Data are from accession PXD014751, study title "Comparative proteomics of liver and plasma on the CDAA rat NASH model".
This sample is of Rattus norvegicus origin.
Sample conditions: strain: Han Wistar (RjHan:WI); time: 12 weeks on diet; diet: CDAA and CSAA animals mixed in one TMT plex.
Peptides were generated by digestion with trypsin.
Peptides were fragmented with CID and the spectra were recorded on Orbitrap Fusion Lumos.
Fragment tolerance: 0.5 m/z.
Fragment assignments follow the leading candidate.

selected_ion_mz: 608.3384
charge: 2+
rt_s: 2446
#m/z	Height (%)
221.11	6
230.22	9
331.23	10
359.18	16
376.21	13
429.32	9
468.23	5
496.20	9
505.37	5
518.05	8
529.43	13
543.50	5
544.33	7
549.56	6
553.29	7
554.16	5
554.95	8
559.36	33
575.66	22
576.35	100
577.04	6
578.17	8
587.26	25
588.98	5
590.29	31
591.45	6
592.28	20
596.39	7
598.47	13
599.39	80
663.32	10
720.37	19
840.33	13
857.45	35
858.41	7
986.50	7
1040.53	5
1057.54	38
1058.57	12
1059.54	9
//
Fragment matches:
* 331.23 = a1
* 359.18 = b1
* 376.21 = y1
* 429.32 = y6 2+
* 468.23 = a2
* 496.20 = b2
* 505.37 = y2
* 553.29 = b3
* 592.28 = y3
* 599.39 = prec-H2O 2+
* 663.32 = y4
* 720.37 = y5
* 840.33 = b6
* 857.45 = y6
* 858.41 = y6 iso1
Leading candidate: [TMT6plex]-EHGASEK[TMT6plex]
Certainty: 99%
Other contenders: none close
Mods: a TMT 6/10/11-plex tag on the N-terminus and a TMT 6/10/11-plex tag on K7 | Molecular formula: C46[13C]8H88N12[15N]2O17 | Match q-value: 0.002 | Order taken from the database: none